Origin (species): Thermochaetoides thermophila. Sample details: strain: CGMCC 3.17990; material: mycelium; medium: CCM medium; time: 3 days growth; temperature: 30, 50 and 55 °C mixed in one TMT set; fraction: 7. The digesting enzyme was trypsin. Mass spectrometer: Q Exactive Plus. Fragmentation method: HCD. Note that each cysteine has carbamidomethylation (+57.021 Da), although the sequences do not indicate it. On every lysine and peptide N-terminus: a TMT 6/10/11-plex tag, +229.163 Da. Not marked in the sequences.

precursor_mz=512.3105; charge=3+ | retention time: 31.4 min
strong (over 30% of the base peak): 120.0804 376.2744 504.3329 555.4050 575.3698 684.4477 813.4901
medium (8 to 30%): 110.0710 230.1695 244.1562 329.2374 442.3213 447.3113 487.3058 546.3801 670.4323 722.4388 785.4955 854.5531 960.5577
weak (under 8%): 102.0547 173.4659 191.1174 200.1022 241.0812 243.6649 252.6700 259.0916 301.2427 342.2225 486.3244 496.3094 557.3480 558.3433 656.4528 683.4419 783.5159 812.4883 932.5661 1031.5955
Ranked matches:
1. VLLEEFAQK, firm, 99%
Chemical formula: C66[13C]8H121N13[15N]2O19
Monoisotopic mass: 1533.9172 Da
Precursor error: -4.9 ppm
Intensity explained: 84%
Bond coverage: 8 of 8
Protein match: Thioesterase domain-containing protein (CTHT_0030310, G0S3R1)
Protein positions: 27-35
Taxon: Chaetomium thermophilum
Order not fixed by the main ion series: none
Marked peaks:
- immonium E, 102.0547
- immonium F, 120.0804
- AQ internal, 200.1022
- whole tag, 230.1695
- EE-H2O internal, 241.0812
- y(2)-NH3(2+), 244.1562
- y(2)(2+), 252.6700
- EE internal, 259.0916
- a(1), 301.2427
- b(1), 329.2374
- y(1), 376.2744
- b(2), 442.3213
- y(2)-H2O, 486.3244
- y(2)-NH3, 487.3058
- y(2), 504.3329
- b(3), 555.4050
- y(3)-NH3, 558.3433
- y(3), 575.3698
- a(4), 656.4528
- b(4), 684.4477
- y(4), 722.4388
- a(5), 785.4955
- b(5), 813.4901
- a(6), 932.5661
- b(6), 960.5577
- b(7), 1031.5955
Apparently also in the isolation window: VLDLIAHVAK, charge 3, m/z 513.00; its peaks: y(2) 447.3113, y(3) 546.3801, b(3) 557.3480, b(4) 670.4323, y(4) 683.4419, b(5) 783.5159, b(6) 854.5531